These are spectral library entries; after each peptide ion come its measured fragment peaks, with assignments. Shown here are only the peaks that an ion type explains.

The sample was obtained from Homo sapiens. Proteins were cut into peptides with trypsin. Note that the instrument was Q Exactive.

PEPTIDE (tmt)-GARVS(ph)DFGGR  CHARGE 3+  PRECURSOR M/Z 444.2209
    436.229 = 100 "y4"
    120.080 = 62 "F immonium"
    399.226 = 51 "b6-H3PO4++"
    257.668 = 49 "b3++"
    175.118 = 49 "y1"
    497.302 = 46 "b3-NH3"
    158.092 = 44 "y1-NH3"
    230.170 = 39 "cleaved tag"
    289.161 = 34 "y3"
    358.228 = 34 "b2"
    112.087 = 33 "R-NH3 immonium"
    411.560 = 31 "prec-H3PO4+++"
    620.277 = 21 "y6-H3PO4"
    341.713 = 21 "b5-H3PO4++"
    272.135 = 18 "y3-NH3"
    719.346 = 17 "y7-H3PO4"
    287.190 = 16 "b1"
    330.233 = 15 "a2"
    551.256 = 14 "y5"
    419.203 = 13 "y4-NH3"
    215.113 = 13 "y2-NH3"
    501.270 = 10 "b8-H3PO4++"
    232.140 = 7 "y2"
    596.372 = 6 "b4-NH3"
Est. probability: 99%